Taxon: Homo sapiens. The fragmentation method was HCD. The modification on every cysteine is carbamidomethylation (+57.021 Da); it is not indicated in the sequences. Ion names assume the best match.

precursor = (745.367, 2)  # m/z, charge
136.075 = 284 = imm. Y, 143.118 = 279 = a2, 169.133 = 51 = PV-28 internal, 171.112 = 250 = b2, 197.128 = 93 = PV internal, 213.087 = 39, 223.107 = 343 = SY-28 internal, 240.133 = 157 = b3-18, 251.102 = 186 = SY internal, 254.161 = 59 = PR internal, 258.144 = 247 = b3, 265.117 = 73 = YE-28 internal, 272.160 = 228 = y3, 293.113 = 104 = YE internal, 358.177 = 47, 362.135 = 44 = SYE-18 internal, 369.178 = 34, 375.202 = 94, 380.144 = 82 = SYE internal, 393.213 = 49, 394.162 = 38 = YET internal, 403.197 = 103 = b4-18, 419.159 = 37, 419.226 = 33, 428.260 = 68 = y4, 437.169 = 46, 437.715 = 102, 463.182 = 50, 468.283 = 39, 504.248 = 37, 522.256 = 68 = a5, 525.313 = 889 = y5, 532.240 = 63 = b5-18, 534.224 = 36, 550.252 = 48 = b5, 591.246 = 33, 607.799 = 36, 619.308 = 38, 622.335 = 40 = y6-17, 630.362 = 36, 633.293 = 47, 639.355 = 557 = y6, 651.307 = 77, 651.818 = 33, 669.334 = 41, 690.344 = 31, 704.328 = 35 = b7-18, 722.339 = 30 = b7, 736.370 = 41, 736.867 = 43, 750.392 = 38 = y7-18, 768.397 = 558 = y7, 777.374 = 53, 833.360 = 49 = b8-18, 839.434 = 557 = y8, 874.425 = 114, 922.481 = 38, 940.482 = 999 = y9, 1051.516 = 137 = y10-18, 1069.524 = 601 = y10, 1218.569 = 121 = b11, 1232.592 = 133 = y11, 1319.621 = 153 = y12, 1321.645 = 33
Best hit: GLSYETAENPRPVG
Conf.: very high
Explained intensity: 85%; Protein match: Reticulon-1 (RTN1, Q16799); Position in protein: 365-378; Measured neutral mass: 1488.719 Da